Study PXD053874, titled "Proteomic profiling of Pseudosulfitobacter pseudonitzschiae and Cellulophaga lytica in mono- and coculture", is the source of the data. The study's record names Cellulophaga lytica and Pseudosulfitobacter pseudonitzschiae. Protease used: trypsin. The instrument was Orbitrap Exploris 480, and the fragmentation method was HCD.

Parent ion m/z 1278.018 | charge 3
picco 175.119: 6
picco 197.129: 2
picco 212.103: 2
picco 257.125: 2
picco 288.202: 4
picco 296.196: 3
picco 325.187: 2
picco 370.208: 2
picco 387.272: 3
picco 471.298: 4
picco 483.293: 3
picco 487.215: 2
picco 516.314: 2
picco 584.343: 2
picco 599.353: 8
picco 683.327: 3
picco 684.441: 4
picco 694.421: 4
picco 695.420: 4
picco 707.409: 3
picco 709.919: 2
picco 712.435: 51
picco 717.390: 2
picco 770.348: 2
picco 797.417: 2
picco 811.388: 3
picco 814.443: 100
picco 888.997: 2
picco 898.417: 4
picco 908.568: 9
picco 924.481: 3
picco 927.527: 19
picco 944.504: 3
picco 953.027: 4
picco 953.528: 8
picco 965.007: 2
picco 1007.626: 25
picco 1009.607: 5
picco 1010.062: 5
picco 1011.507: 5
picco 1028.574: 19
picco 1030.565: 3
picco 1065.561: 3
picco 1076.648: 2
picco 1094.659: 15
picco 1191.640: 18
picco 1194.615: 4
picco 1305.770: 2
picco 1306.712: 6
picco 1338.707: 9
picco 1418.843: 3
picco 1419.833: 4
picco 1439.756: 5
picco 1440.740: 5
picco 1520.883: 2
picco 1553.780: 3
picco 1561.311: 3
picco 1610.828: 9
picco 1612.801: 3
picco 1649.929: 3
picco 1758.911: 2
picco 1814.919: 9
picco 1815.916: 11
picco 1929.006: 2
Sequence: KTAGLQIPVVSPNLTEQQIGFGNTFYTLPSNEVLR
Confidence: 0.99
Modifications: none; Molecular formula: C173H275N45O53; Theoretical neutral mass: 3831.0207 Da; Matched intensity: 79%; Bond coverage: 21 of 34; Protein match: Peptidoglycan-binding lysin domain protein (Celly_0224, F0RH21); Species: Cellulophaga lytica; Observed mass: 3831.032 Da; Residues whose order the peaks leave open: K1-L5, P8-V10, P12-L14, T15-Q17, G20-F21, G22-N23, S30-N31
Fragment assignments: 814.443: y7; 712.435: b7; 1007.626: b10; 1028.574: y9; 927.527: y8; 1191.640: y10; 1094.659: b11; 1815.916: y16 isotope; 1338.707: y11; 1610.828: y14; 1814.919: y16; 953.528: b18^2 isotope; 599.353: b6; 175.119: y1; 1439.756: y12; 953.027: b18^2; 684.441: a7; 471.298: b5; 288.202: y2; 694.421: b7-H2O; 1418.843: b14; 387.272: y3; 296.196: internal PVV; 717.390: y6; 325.187: internal PNL; 370.208: internal QQI; 1076.648: b11-H2O; 888.997: b17^2; 516.314: y4; 212.103: internal PN; 257.125: internal QQ; 197.129: internal PV; 797.417: y7-NH3; 487.215: internal TEQQ; 709.919: b14^2